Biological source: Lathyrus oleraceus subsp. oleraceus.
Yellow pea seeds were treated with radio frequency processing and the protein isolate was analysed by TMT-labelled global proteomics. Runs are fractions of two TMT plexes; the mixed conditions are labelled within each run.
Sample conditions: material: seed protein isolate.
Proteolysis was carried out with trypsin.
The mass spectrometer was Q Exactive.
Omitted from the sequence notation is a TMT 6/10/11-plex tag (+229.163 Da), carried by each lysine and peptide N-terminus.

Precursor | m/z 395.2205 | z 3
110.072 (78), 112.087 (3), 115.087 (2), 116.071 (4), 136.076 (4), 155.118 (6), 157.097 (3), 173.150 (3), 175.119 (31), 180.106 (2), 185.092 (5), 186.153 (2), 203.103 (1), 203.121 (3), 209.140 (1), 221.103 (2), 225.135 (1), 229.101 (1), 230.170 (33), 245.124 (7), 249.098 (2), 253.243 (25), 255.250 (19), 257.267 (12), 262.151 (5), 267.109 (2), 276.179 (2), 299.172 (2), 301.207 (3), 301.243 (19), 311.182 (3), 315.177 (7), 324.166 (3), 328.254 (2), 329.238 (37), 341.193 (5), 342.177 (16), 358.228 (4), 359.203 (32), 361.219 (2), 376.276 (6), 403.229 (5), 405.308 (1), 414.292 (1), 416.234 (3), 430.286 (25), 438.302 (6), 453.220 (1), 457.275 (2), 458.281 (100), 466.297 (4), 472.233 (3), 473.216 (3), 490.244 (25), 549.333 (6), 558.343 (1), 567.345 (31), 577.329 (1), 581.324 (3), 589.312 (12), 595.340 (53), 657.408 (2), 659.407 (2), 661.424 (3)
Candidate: VEHVMPSR
Certainty: firm, 99%
PTMs: only the fixed ones | Bond coverage: 7 of 7 | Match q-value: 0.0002
Assignments: 458.281 (b2); 110.072 (Imm-H); 595.340 (b3); 329.238 (b1); 230.170 (intact tag); 359.203 (y3); 567.345 (a3); 175.119 (y1); 490.244 (y4); 430.286 (a2); 301.243 (a1); 342.177 (y3-17); 589.312 (y5); 245.124 (y2-17); 185.092 (int. PS); 262.151 (y2); 341.193 (y3-18); 157.097 (int. PS-28); 112.087 (Imm-R-17); 472.233 (y4-18); 473.216 (y4-17); 249.098 (int. EH-18); 267.109 (int. EH); 180.106 (y3^2); 229.101 (int. MP); 577.329 (b3-18)